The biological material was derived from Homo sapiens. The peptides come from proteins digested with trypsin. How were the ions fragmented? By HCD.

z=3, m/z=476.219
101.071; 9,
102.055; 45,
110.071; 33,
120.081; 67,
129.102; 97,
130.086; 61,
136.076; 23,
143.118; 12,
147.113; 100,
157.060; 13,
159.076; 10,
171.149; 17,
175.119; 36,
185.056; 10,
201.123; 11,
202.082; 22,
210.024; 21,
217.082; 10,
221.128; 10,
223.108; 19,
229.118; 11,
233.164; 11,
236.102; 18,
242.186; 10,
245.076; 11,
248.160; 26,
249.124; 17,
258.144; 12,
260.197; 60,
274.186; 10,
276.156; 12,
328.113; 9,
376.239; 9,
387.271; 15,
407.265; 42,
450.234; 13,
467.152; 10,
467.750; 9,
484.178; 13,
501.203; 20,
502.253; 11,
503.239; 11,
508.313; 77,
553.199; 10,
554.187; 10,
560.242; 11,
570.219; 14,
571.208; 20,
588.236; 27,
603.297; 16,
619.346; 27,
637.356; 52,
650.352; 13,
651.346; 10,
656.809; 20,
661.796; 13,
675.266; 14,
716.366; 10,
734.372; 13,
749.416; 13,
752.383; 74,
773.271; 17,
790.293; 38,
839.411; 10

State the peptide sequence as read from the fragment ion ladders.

The neutral mass is 1425.635 Da for the 3+ precursor at m/z 476.219.

The y ions, taken from the C-terminus, build up from water plus a proton (19.018):
y1 147.113: +128.095 = K
y2 260.197: +113.084 = L/I
y3 407.265: +147.068 = F
y4 508.313: +101.048 = T
y5 637.356: +129.043 = E
y6 752.383: +115.027 = D
y7 839.411: +87.028 = S
MH+ exceeds the last y ion by 587.23, corresponding to a gap of unknown composition

The b series is read from the N-terminus and starts from a proton (1.007):
b(n) 501.203: +500.196 = a gap of unknown composition
b(n) 588.236: +87.033 = S
b(n) 675.266: +87.030 = S
b(n) 790.293: +115.027 = D

Sequence with mass gaps: [500.196]SSDETFLK. L is written for L/I.

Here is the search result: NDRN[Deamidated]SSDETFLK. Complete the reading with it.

500.196 Da is NDRN[Deamidated], whose residues add up to 500.198.
The peptide's calculated mass is 1425.637 Da.

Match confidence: fairly confident, 85%
Alternative assignments: N[Deamidated]DRNSSDETFLK [doubtful, 15%]
Peak annotations (first sequence):
immonium E: 102.055
immonium F: 120.081
y1-H2O: 129.102
y1-NH3: 130.086
y1: 147.113
a2: 202.082
internal DE-CO: 217.082
internal TF-CO: 221.128
y2-H2O: 242.186
internal DE: 245.076
internal TF: 249.124
y2: 260.197
y3: 407.265
b4-NH3: 484.178
b4: 501.203
y4: 508.313
a5: 560.242
b5-H2O: 570.219
b5-NH3: 571.208
b5: 588.236
y5-H2O: 619.346
y5: 637.356
y11^2: 656.809
b6: 675.266
y6-H2O: 734.372
y6: 752.383
b7-NH3: 773.271
b7: 790.293
y7: 839.411